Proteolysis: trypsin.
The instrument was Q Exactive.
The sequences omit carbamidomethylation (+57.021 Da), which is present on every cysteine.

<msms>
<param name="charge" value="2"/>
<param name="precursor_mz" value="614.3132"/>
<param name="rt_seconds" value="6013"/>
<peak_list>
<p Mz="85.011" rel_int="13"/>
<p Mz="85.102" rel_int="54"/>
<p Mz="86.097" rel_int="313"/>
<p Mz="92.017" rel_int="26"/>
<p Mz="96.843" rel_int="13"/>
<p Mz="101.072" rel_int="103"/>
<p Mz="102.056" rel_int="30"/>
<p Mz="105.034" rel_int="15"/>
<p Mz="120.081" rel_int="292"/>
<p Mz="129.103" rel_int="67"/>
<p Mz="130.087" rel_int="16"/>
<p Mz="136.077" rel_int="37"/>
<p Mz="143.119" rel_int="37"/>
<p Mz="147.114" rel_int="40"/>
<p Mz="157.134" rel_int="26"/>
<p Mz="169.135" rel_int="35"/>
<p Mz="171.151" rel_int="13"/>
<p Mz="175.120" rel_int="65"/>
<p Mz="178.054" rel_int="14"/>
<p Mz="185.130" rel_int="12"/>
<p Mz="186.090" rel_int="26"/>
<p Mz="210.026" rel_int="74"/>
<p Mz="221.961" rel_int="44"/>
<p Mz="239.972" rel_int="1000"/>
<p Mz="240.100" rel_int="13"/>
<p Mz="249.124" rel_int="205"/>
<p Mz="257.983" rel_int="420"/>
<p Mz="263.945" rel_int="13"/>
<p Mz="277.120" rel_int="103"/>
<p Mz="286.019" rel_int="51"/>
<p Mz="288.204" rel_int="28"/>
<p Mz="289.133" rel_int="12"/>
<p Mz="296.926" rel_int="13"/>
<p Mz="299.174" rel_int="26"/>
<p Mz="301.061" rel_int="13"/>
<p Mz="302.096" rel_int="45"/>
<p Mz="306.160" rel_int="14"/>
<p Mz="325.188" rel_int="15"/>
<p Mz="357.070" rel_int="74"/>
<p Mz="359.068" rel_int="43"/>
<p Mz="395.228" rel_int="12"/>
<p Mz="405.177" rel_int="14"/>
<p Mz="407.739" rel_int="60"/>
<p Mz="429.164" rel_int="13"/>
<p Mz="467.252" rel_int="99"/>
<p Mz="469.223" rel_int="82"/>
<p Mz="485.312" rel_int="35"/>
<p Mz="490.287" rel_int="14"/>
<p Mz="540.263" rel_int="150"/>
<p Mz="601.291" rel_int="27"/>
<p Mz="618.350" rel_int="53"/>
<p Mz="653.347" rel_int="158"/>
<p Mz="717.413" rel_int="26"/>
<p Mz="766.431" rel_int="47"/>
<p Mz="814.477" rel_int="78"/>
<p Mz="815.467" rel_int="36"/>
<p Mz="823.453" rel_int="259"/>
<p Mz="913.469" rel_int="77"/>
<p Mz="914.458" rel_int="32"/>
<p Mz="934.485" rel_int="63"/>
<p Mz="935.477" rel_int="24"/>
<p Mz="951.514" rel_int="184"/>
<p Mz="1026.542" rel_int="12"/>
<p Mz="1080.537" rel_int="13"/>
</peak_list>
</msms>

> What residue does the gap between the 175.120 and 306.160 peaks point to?
Gap 131.040: methionine (M), residue mass 131.040.

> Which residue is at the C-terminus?
That is arginine (R).

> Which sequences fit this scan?
FEQGLLAYMR [very strong]

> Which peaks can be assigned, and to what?
- y1, 175.120
- y2, 306.160
- y3, 469.223
- y4, 540.263
- y5, 653.347
- y6, 766.431
- y7, 823.453
- y8, 951.514
- b2, 277.120
- b3, 405.177
- y2-NH3, 289.133
- y8-NH3, 934.485
- a2, 249.124
- LA-CO internal, 157.134
- LA internal, 185.130
- QG internal, 186.090
- QGL internal, 299.174
- Imm-L/I, 86.097
- Imm-Q, 101.072
- Imm-E, 102.056
- Imm-F, 120.081
- Imm-Y, 136.077

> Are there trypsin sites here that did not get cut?
No, none.

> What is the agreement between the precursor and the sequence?
We calculate m/z 614.3132, so the error is +0.1 ppm.